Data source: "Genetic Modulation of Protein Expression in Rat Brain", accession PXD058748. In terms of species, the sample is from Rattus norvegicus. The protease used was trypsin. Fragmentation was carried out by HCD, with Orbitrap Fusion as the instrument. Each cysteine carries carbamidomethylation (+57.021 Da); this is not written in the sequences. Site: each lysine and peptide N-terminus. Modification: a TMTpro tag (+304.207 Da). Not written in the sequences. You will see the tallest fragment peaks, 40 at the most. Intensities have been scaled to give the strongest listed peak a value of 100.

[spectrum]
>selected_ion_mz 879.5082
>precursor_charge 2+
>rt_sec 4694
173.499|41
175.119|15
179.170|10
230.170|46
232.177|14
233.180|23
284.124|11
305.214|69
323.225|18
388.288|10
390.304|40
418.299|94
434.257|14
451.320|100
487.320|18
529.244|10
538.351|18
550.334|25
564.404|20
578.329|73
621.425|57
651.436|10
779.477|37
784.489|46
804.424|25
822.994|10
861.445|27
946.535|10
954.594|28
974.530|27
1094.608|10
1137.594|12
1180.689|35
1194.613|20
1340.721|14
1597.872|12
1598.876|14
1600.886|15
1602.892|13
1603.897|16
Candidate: LCPEGLYGIK
Estimated confidence: almost certain, 99%
Molecular formula: C68[13C]14H134N14[15N]4O21S
Monoisotopic mass: 1757.0043 Da
Mass error: -1.4 ppm
Intensity explained: 66%
Backbone bonds with an ion: 8 of 9
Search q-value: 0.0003
Neutral mass: 1757.002 Da
Order not fixed by the main ion series: P3-E4
Ions assigned: 451.320: y1, 564.404: y2, 621.425: y3, 784.489: y4, 954.594: y6, 1180.689: y8, 1340.721: y9, 418.299: b1, 578.329: b2, 804.424: b4, 861.445: b5, 974.530: b6, 1137.594: b7, 1194.613: b8, 390.304: a1, 550.334: a2, 946.535: a6, 284.124: PEG internal, 305.214: intact tag